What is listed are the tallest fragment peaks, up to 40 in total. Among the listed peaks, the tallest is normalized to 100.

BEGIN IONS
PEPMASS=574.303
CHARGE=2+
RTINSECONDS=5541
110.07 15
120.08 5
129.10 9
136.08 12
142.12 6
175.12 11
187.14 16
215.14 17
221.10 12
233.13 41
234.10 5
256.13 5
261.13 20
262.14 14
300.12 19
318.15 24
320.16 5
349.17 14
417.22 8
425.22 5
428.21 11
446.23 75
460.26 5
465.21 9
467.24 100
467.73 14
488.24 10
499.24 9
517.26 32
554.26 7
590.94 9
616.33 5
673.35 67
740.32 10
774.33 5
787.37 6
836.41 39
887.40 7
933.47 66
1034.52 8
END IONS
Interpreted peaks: 136.08 is imm Y, 187.14 is a2, 215.14 is b2, 233.13 is internal PY-CO, 256.13 is internal APS, 261.13 is internal PY, 262.14 is y2, 300.12 is internal PSD, 318.15 is internal PYG, 320.16 is internal YGV, 349.17 is y3, 428.21 is y4-H2O, 446.23 is y4, 467.24 is y9 2+, 517.26 is y5, 616.33 is y6, 673.35 is y7, 836.41 is y8, 933.47 is y9, 1034.52 is y10
Possible identities:
1. ITPYGVAPSDK [secure]
Calculated monoisotopic mass: 1146.5921 Da
Explained intensity: 78%
Cleavages seen: 9 of 10
Measured neutral mass: 1146.591 Da
Order taken from the database: D10-K11

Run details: Embryos from imbibed half-grains were extracted in 8 M urea, digested with Lys-C and trypsin, and SDB-XC desalted. Phosphopeptides were enriched by HAMMOC titania tips and analysed by LC-MS/MS on a TripleTOF 5600. Recorded for this sample: organism: Hordeum vulgare; strain: Golden Promise; material: embryo; extract: phosphopeptide enrichment (HAMMOC, titania). The sample was digested using trypsin. Source instrument: TripleTOF 5600.